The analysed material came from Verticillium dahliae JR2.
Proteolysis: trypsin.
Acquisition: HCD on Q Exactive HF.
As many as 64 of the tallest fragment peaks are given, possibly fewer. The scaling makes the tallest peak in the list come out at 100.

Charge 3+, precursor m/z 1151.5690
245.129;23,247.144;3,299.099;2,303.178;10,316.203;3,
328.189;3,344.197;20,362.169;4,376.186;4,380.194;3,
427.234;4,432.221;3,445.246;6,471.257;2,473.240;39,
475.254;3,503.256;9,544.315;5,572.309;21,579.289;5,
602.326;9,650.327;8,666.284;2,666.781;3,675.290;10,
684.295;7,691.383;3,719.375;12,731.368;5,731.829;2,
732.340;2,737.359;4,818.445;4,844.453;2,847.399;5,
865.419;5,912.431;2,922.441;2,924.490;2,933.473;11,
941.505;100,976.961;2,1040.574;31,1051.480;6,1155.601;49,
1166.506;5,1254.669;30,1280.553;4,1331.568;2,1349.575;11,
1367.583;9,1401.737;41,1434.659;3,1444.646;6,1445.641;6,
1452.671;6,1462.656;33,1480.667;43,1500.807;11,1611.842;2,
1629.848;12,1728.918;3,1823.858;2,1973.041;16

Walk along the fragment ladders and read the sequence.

The precursor's neutral mass is 3451.685 Da, given m/z 1151.5690 and charge 3+.

The y-ion series, read from the C-terminus, with a start of 19.018 (water plus a proton):
y2 303.178: +284.160 = a gap consistent with Q + R
y3 432.221: +129.043 = E
y4 503.256: +71.035 = A
y5 602.326: +99.070 = V
y6 731.368: +129.042 = E
y7 844.453: +113.085 = L/I
y8 941.505: +97.052 = P
y9 1040.574: +99.069 = V
y10 1155.601: +115.027 = D
y11 1254.669: +99.068 = V
y12 1401.737: +147.068 = F
y13 1500.807: +99.070 = V
y14 1629.848: +129.041 = E
y15 1728.918: +99.070 = V
y17 1973.041: +244.123 = a gap consistent with F + P, or L/I + M
Last y ion to whole peptide (MH+): 1479.65 = a gap (residues unknown)

Series: b; read from: N-terminus; start: a proton (1.007):
b 380.194: +379.187 = a gap (residues unknown)
b 579.289: +199.095 = a gap consistent with A + Q
b 650.327: +71.038 = A
b 737.359: +87.032 = S
b 865.419: +128.060 = Q
b 922.441: +57.022 = G
b 1051.480: +129.039 = E
b 1166.506: +115.026 = D
b 1280.553: +114.047 = N
b 1367.583: +87.030 = S
b 1480.667: +113.084 = L/I
b 1823.858: +343.191 = a gap (residues unknown)

Putting the steps together: [gap 379.187][gap 199.095]ASQGEDNSL[gap 244.123]VEVFVDVPLEVAE[gap 284.160]. This is not a full sequence. L = Leu or Ile.

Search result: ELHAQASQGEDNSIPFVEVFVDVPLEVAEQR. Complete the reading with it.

The gap of 379.187 is ELH, calculated 379.186.
The gap of 199.095 is AQ, calculated 199.096.
The gap of 244.123 is PF, calculated 244.121.
The gap of 284.160 is QR, calculated 284.160.
Peptide mass: 3451.690 Da (calculated).

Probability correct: 0.99
Explained peaks:
- 245.129: int. PF
- 247.144: int. FV
- 303.178: y_2
- 328.189: int. VEV
- 344.197: int. PFV
- 362.169: int. FVD
- 376.186: int. FVE
- 380.194: b_3
- 432.221: y_3
- 445.246: int. SIPF
- 471.257: y_8^2
- 473.240: int. PFVE
- 475.254: int. FVEV
- 503.256: y_4
- 572.309: int. PFVEV
- 579.289: b_5
- 602.326: y_5
- 650.327: b_6
- 675.290: b_13-H2O^2
- 684.295: b_13^2
- 719.375: int. PFVEVF
- 731.368: y_6
- 731.829: b_14-H2O^2
- 737.359: b_7
- 844.453: y_7
- 847.399: b_8-H2O
- 865.419: b_8
- 912.431: b_17^2
- 922.441: b_9
- 941.505: y_8
- 976.961: b_18^2
- 1040.574: y_9
- 1051.480: b_10
- 1155.601: y_10
- 1166.506: b_11
- 1254.669: y_11
- 1280.553: b_12
- 1349.575: b_13-H2O
- 1367.583: b_13
- 1401.737: y_12
- 1452.671: a_14
- 1462.656: b_14-H2O
- 1480.667: b_14
- 1500.807: y_13
- 1611.842: y_14-H2O
- 1629.848: y_14
- 1728.918: y_15
- 1823.858: b_17
- 1973.041: y_17